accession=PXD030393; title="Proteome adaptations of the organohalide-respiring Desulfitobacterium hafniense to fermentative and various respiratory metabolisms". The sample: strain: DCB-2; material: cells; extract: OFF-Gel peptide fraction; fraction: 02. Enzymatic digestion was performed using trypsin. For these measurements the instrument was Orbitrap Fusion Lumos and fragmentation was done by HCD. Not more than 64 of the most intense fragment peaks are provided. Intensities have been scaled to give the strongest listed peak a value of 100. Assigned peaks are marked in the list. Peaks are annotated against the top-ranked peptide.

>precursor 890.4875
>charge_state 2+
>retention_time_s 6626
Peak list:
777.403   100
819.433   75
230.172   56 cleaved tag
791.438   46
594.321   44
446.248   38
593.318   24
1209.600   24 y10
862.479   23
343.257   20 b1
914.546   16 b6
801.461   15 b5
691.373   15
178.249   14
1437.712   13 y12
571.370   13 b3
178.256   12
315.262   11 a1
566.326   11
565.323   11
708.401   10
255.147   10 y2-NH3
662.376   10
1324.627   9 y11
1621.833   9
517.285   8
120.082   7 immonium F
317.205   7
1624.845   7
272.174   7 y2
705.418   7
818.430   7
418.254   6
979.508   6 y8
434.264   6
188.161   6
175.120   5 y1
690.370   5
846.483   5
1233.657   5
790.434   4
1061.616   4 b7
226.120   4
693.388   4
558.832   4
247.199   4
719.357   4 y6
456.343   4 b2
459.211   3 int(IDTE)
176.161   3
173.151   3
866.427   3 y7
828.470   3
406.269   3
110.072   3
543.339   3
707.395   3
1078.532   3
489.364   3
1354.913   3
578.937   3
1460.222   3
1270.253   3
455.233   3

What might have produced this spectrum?
(+229.16)-IIDTELFSC(+57.02)SLPR, firm, 99%